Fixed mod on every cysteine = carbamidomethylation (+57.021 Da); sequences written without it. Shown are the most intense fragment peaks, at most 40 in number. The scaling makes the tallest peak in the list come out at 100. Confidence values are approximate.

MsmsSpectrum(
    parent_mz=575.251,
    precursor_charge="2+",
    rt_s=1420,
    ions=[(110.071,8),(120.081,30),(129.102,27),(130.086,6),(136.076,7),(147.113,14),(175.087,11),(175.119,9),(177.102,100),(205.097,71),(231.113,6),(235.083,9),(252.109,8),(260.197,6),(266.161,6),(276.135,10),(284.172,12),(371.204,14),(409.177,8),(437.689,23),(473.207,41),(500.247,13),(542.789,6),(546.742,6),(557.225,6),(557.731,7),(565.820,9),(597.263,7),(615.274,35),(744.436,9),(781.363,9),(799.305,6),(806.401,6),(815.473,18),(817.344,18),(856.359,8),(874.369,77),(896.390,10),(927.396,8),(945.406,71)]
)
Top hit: GFAGW(ox)DESHK (90%)
PTMs: oxidation on W5
Intensity explained: 81%
Order not shown by the fragments: none
Peak identities:
177.10 a2
874.37 y7
945.41 y8
205.10 b2
473.21 y8++
615.27 y5
120.08 imm F
129.10 y1-H2O
437.69 y7++
817.34 y6
371.20 y3
147.11 y1
500.25 y4
284.17 y2
276.14 b3
409.18 y6++
927.40 y8-H2O
110.07 imm H
856.36 y7-H2O
597.26 y5-H2O
266.16 y2-H2O
546.74 y9++
130.09 y1-NH3

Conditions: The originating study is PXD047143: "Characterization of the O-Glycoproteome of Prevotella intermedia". The sample analysed here came from Prevotella intermedia ATCC 25611 = DSM 20706. The sample: strain: ATCC 25611. The proteins had been digested by trypsin. Which instrument and fragmentation? Orbitrap Fusion Lumos and HCD.